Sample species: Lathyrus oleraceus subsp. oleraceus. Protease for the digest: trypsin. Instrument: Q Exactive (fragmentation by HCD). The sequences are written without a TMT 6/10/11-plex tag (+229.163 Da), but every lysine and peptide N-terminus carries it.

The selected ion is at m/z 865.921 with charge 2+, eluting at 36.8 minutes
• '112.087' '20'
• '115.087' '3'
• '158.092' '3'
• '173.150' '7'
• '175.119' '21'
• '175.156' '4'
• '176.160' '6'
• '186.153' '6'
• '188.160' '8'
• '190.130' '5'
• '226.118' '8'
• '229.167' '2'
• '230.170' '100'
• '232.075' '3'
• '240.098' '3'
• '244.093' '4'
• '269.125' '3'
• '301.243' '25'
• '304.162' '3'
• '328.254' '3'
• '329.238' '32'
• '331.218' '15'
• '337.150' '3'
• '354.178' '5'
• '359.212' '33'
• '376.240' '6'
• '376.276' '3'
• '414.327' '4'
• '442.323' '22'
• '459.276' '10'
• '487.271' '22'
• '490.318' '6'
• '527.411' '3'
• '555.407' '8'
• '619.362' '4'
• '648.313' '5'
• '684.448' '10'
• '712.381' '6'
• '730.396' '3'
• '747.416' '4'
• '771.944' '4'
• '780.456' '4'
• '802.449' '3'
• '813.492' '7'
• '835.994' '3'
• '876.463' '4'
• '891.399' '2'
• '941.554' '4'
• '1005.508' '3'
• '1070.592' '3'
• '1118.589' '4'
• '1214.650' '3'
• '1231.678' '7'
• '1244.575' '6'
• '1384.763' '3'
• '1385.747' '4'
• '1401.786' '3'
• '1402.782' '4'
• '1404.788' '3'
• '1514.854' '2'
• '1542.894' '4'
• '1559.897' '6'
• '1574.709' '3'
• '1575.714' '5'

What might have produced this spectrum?
#1 EQPQQNECQLER 99%

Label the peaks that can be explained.
R-17 immonium (112.087), y(1)-17 (158.092), y(1) (175.119), intact tag (230.170), y(2) (304.162), a(1) (331.218), int QPQ (354.178), b(1) (359.212), a(2) (459.276), b(2) (487.271), y(5) (648.313), b(4) (712.381), y(7) (891.399), y(10) (1244.575)